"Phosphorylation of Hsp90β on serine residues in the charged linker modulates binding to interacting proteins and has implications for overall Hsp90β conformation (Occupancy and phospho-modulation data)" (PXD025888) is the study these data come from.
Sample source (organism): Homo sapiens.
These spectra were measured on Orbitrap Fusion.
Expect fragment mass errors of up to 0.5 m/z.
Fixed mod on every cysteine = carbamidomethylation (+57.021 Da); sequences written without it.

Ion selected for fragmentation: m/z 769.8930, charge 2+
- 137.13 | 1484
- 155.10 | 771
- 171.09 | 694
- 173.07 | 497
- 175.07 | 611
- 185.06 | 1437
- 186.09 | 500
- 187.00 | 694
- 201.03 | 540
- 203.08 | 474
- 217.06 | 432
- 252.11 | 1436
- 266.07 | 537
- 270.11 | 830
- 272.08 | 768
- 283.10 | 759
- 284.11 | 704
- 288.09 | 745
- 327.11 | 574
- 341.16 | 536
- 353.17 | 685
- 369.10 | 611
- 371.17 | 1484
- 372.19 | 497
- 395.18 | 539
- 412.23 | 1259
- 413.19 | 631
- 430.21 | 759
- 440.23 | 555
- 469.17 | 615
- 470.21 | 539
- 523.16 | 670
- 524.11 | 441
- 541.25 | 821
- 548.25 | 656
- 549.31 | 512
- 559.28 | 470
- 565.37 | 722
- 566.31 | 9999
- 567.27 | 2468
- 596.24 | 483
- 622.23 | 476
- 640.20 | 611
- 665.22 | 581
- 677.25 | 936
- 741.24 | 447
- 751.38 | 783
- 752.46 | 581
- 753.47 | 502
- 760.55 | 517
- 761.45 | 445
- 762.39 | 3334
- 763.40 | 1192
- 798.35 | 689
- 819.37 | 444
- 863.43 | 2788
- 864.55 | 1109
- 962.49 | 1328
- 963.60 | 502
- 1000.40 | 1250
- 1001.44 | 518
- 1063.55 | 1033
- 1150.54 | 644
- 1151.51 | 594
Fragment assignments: y1 +K[+8.0142] (155.10), y2 +E (284.11), y3 +Q (412.23), y4 +G (469.17), y5 +P (566.31), y6 +V (665.22), y7 +P (762.39), y8 +T (863.43), y9 +V (962.49), y10 +T (1063.55), y11 +S (1150.54), y13++ +TT (677.25), b2 +AD (187.00), b3 +T (288.09), y1-H2O (137.13), y2-H2O (266.07), y3-NH3 (395.18), y5-H2O (548.25), b3-H2O (270.11), b4-H2O (371.17), b6-H2O (559.28), b4-H2O isotope (372.19), y5 isotope (567.27), y7 isotope (763.40), y8 isotope (864.55), y9 isotope (963.60)
Best match: ADTTSTVTPVPGQEK[+8.0142] (near certain)
Modifications: a heavy SILAC label on K15 | Formula: C58[13C]6H107N15[15N]2O26 | Theoretical neutral mass: 1537.7715 Da | Cleavages seen: 13 of 14 | Protein: Histone-lysine N-methyltransferase EHMT1 (EHMT1, Q9H9B1)